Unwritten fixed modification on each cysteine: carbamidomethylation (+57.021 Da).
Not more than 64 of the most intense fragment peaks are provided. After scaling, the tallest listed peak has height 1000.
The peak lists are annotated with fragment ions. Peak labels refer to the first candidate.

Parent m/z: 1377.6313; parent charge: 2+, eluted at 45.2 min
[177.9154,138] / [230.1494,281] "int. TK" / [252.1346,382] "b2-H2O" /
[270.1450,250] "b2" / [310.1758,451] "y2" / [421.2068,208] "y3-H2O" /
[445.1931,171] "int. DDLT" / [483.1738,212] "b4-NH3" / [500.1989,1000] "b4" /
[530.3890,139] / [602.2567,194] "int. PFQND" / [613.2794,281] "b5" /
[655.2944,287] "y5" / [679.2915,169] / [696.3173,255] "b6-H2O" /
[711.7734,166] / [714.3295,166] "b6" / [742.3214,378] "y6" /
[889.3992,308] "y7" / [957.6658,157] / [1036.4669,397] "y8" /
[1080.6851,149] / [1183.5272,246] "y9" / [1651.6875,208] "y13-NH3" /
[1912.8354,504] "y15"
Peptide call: [+42.0106]-LNDDLTKPFQNDQFFFSSEEYK
Confidence: moderate, 80%
Could also be: nothing close
Measured neutral mass: 2753.248 Da

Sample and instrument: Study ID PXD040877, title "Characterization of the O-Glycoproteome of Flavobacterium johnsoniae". The sample was prepared from Flavobacterium johnsoniae UW101. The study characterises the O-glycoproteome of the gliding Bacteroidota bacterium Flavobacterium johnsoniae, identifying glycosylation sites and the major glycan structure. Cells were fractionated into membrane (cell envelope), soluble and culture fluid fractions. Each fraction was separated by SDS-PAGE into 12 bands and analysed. The protease here was trypsin. Instrument for these spectra: Orbitrap Fusion Lumos.